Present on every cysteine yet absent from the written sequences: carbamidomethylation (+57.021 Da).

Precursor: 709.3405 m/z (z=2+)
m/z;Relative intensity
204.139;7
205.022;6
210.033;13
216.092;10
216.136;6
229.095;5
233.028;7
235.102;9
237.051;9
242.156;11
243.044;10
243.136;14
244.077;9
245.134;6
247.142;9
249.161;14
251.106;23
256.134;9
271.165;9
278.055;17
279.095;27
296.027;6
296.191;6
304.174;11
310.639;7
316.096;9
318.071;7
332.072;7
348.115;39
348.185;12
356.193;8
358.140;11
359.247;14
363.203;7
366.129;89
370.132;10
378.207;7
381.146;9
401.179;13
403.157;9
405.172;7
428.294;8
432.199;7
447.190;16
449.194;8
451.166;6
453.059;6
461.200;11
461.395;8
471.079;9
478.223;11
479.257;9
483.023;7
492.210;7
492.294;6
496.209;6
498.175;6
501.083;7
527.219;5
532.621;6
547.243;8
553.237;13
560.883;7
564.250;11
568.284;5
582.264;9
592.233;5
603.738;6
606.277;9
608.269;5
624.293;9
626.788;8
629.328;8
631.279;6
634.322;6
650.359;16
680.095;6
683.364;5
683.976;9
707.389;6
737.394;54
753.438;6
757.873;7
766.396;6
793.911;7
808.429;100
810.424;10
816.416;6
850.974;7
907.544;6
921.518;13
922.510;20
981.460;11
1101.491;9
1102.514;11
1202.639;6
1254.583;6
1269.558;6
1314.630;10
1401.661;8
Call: YDSMLASYQAIR 99%
Modifications: none
Formula: C62H96N16O20S
Theoretical neutral mass: 1416.6708 Da
Error: -3.0 ppm
Explained intensity: 35%
Backbone bonds with an ion: 7 of 11
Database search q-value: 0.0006
Protein match: Membrane-anchored lipid-binding protein SIP3 (SIP3, P38717)
Residues: 153-164
Organism: Saccharomyces cerevisiae
Neutral mass: 1416.666 Da
Order taken from the database: Y1-D2, Y8-Q9, A10-R12
Peak assignments: 359.25 y3, 650.36 y5, 737.39 y6, 808.43 y7, 921.52 y8, 279.10 b2, 366.13 b3, 348.12 b3-H2O, 592.23 b5-H2O, 251.11 a2, 447.19 int(DSML)

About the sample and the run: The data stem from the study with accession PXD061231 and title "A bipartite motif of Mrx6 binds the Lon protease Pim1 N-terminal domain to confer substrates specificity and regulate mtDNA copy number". The sample was sourced from Saccharomyces cerevisiae. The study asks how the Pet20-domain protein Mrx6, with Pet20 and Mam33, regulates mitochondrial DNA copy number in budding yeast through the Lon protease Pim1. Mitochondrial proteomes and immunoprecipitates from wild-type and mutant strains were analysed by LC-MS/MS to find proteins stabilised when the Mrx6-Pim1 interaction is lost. Protease: trypsin. These spectra were measured on impact II. Note that fragments of known charge are reported as if singly charged.